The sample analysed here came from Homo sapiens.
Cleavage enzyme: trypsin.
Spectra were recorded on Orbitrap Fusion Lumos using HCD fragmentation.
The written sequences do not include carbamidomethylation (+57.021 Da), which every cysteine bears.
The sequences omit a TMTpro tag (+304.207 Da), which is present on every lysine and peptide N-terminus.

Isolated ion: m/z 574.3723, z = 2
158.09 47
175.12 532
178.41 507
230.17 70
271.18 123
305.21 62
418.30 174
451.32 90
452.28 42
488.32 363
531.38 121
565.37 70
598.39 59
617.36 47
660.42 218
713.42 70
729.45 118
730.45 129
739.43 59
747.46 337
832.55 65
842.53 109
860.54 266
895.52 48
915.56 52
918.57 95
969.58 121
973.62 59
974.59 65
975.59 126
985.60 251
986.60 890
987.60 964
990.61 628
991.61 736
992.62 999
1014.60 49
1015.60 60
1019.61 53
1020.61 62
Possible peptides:
1. LIESLLR, likely
2. LLESLIR, long shot
Leucine and isoleucine cannot be told apart here.
Observed mass: 1146.730 Da
Marked peaks (best match): 175.12 y1; 488.32 y4; 747.46 b4; 860.54 b5; 660.42 b3; 418.30 b1; 730.45 y6; 271.18 y2-NH3; 531.38 b2; 729.45 b4-H2O; 842.53 b5-H2O; 565.37 precursor-H2O²⁺; 713.42 y6-NH3; 832.55 a5; 305.21 tag ion; 973.62 b6; 617.36 y5; 158.09 y1-NH3